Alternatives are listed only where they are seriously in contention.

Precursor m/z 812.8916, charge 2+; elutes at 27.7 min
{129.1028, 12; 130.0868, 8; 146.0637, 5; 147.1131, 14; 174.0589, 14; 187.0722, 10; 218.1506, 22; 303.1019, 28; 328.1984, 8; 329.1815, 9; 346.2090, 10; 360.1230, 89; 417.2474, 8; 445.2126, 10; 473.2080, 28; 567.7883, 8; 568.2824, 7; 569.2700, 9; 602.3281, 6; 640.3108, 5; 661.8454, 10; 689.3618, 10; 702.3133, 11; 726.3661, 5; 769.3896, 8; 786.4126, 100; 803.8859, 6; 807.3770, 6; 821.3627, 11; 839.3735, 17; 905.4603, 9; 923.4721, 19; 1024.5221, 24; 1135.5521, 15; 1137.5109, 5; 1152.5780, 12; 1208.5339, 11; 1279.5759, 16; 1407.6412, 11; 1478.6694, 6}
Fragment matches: y1 +K at 147.11, y2 +A at 218.15, y3 +Q at 346.21, y4 +A at 417.25, y6 +NA at 602.33, y7 +S at 689.36, y8 +P at 786.41, y9 +H at 923.47, y10 +T at 1024.52, y11 +Q at 1152.58, y13(2+) +GI at 661.85, y14(2+) +E at 726.37, b1 +[Acetyl]-M at 174.06, b2 +E at 303.10, b3 +G at 360.12, b4 +I at 473.21, b6 +QT at 702.31, b7 +H at 839.37, b10 +PSN at 1137.51, b11 +A at 1208.53, b12 +A at 1279.58, b13 +Q at 1407.64, b14 +A at 1478.67, y1-H2O at 129.10, y1-NH3 at 130.09, y3-H2O at 328.20, y3-NH3 at 329.18, y8-NH3 at 769.39, y9-H2O at 905.46, y11-NH3 at 1135.55, y11-H2O(2+) at 567.79, y11-NH3(2+) at 568.28, b7-H2O at 821.36, a1 at 146.06, a4 at 445.21, precursor-H2O(2+) at 803.89, int(EG) at 187.07, int(PSNAAQ) at 569.27
Shortlist:
- [Acetyl]-MEGIQTHPSNAAQAK [firm, 99%]
Chemical formula: C67H109N21O24S
Calculated monoisotopic mass: 1623.7675 Da
Matched intensity: 98%
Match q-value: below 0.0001
Source protein: TATA-box-binding protein (FUG_LOCUS722, A0A2H3FY92)
Stretches of unproven order: none

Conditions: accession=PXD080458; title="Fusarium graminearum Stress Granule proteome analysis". The origin of the sample is Fusarium graminearum. The protease here was trypsin. Analysis was carried out on Q Exactive.